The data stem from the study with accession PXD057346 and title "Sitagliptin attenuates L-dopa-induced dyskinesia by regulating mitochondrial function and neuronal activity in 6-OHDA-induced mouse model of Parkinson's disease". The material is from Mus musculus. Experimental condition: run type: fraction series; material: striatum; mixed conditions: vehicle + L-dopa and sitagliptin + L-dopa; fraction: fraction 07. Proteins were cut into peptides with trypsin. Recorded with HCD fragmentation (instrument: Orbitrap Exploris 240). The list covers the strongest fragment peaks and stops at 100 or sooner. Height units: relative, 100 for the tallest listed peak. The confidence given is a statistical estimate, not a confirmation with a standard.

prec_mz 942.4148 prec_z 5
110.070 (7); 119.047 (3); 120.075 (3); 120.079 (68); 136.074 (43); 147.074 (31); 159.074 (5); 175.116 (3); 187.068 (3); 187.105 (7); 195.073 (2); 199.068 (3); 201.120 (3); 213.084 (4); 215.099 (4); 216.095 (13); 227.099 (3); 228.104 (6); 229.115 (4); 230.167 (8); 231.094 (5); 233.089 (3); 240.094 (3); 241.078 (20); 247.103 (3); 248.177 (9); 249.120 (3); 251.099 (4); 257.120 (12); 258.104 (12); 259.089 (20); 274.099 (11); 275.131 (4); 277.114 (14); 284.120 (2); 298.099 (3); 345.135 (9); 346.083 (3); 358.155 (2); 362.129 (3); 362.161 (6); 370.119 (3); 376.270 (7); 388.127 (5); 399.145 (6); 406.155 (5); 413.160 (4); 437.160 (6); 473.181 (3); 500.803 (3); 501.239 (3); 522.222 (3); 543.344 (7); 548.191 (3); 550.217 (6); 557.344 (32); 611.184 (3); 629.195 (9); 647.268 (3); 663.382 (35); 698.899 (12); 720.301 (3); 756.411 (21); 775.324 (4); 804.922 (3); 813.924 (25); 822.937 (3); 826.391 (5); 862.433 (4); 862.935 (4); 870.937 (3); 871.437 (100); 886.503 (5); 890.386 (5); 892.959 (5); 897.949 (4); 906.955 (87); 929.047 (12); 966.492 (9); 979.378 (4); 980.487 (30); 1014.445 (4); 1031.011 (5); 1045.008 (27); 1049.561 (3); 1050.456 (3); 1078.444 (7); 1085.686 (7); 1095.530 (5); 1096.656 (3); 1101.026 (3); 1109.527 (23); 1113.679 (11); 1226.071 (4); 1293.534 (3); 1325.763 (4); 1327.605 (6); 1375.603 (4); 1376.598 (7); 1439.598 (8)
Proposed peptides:
#1 [TMT6plex]-SFRPLLGLPDADDDAFEEYSADVEEEEPEADHPQM[Oxidation]GVSQQ (90%)
Molecular formula: C199[13C]4H300N49[15N]O77S
Calculated mass: 4707.0922 Da
Matched intensity: 86%
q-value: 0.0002
Protein: Maturin (Mturn, Q8CGA4)
Measured neutral mass: 4707.038 Da
Annotation: 110.070 imm. H | 120.079 imm. F | 136.074 imm. Y | 147.074 y1 | 159.074 internal SA | 187.068 internal DA | 187.105 internal VS | 201.120 internal VE-CO | 213.084 internal PD | 215.099 internal DV | 216.095 internal SQ | 227.099 internal EP | 229.115 internal VE | 230.167 tag ion | 231.094 internal EE-CO | 233.089 internal YS-H2O | 241.078 internal EE-H2O | 249.120 internal FE-CO | 251.099 internal YS | 257.120 y2-H2O | 258.104 y2-NH3 | 259.089 internal EE | 274.099 internal SAD | 275.131 y2 | 277.114 internal FE | 284.120 internal PDA | 345.135 y3-NH3 | 346.083 internal DDD | 358.155 internal VEE | 362.161 y3 | 370.119 internal EEE-H2O | 388.127 internal EEE | 399.145 internal PDAD | 406.155 internal FEE | 413.160 internal PEAD | 437.160 internal YSAD | 473.181 internal DVEE | 500.803 b7^2 | 550.217 internal PEADH | 557.344 b8^2 | 629.195 internal PDADDD | 647.268 y6-H2O | 663.382 b10^2 | 698.899 b11^2 | 720.301 y13^2 | 756.411 b12^2 | 775.324 y7-H2O | 804.922 b13-H2O^2 | 813.924 b13^2 | 826.391 y8-CH4SO | 862.433 b14-H2O^2 | 862.935 b14-H2O^2 iso1 | 871.437 b14^2 | 890.386 y8 | 897.949 b15-H2O^2 | 906.955 b15^2 | 980.487 b16^2 | 1045.008 b17^2 | 1085.686 a8 | 1096.656 b8-NH3 | 1109.527 b18^2 | 1113.679 b8 | 1226.071 b20-NH3^2 | 1325.763 b10 | 1327.605 b22^2 | 1375.603 y13-CH4SO | 1439.598 y13